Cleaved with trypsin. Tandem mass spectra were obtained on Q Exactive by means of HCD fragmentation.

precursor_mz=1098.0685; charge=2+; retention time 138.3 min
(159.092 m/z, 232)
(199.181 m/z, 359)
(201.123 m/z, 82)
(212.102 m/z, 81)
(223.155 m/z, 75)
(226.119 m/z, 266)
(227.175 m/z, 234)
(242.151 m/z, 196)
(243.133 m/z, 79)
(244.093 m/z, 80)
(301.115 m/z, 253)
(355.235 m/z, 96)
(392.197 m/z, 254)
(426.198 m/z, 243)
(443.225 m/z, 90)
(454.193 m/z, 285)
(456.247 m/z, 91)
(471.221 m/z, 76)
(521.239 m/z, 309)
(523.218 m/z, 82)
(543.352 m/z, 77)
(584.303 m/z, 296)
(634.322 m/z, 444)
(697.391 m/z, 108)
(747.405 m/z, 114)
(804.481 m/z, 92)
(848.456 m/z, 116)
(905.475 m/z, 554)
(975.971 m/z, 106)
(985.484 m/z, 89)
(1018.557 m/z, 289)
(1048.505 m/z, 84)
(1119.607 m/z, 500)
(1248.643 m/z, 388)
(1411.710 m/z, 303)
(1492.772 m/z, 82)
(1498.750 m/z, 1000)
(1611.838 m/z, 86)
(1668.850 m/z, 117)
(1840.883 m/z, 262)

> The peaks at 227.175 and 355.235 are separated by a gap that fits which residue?
The gap amounts to 128.060; the matching residue is glutamine (Q) at residue mass 128.059.

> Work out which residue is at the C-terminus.
Residue: lysine (K).

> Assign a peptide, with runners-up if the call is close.
- IIQGDGISYETLGTILENMK, very strong

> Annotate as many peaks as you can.
y(3) +NMK 392.197
y(4) +E 521.239
y(5) +L 634.322
y(6) +I 747.405
y(7) +T 848.456
y(8) +G 905.475
y(9) +L 1018.557
y(10) +T 1119.607
y(11) +E 1248.643
y(12) +Y 1411.710
y(13) +S 1498.750
y(14) +I 1611.838
y(15) +G 1668.850
y(17) +GD 1840.883
b(2) +II 227.175
b(3) +Q 355.235
b(6) +GDG 584.303
b(7) +I 697.391
y(18)-18^2 975.971
a(2) 199.181
int IS 201.123
int IQ 242.151
int LE 243.133
int EN 244.093
int QGD 301.115

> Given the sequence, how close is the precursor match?
By calculation the m/z is 1098.0668, which means an error of +1.5 ppm.

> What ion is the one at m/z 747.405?
At m/z 747.405 the ion is y(6), which denotes the last 6 residues (ILENMK), charge 1+.

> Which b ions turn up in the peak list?
b2, b3, b6 and b7.